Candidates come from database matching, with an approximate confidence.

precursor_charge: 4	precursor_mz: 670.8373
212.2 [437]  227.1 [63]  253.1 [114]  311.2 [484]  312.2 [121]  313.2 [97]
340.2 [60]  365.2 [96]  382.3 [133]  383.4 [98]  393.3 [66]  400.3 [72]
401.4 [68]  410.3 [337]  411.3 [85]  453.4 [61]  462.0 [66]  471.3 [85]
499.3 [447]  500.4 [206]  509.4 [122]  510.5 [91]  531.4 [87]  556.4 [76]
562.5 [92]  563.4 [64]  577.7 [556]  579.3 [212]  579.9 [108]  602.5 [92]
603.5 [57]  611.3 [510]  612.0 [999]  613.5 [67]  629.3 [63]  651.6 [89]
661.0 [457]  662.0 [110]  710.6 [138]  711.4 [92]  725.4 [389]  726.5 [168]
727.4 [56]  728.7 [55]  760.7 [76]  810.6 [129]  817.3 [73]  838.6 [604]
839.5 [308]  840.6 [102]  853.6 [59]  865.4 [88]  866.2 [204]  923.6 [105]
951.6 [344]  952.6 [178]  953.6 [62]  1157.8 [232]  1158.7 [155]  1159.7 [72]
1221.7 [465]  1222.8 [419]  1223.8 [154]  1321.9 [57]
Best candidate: HDFVPELIPNVVVPSDM[Oxidation]DELKDR (almost certain)
Formula: C118H186N30O39S | Calculated mass: 2679.3214 Da | Mass error: -0.5 ppm | Matched intensity: 49% | Order not shown by the fragments: H1-D2, P5-E6, N10-V11, P14-D16, M17-E19, L20-R23
Peak annotations: 253.1 -> b2 | 382.3 -> b3-H2O | 400.3 -> b3 | 462.0 -> y7^2 | 471.3 -> a4 | 499.3 -> b4 | 531.4 -> y4 | 577.7 -> y15^3 | 611.3 -> y10^2 | 661.0 -> y11^2 | 710.6 -> y12^2 | 725.4 -> b6 | 726.5 -> b6 13C | 817.3 -> y14^2 | 838.6 -> b7 | 839.5 -> b7 13C | 865.4 -> y15^2 | 923.6 -> a8 | 951.6 -> b8 | 952.6 -> b8 13C | 1221.7 -> y10 | 1222.8 -> y10 13C

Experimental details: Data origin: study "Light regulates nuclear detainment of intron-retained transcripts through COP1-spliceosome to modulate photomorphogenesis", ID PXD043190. Source species: Arabidopsis thaliana. The study asks how light and the E3 ligase COP1 control intron retention and nuclear detainment of intron-retained transcripts through the spliceosome during Arabidopsis seedling photomorphogenesis. For this proteomics part, tagged dominant cop1-6 suppressor proteins (DCS1–DCS6) were immunoprecipitated from overexpression lines, and co-purified proteins were identified to define the DCS interactomes and their links to the spliceosome. Experimental condition: genotype: DCS4 overexpression (Flag tag); treatment: immunoprecipitation bait DCS4 (Flag tag). The proteins had been digested by trypsin. Instrument = Orbitrap Fusion; fragmentation = HCD. Fragment masses are of low resolution, good to about 0.5 m/z.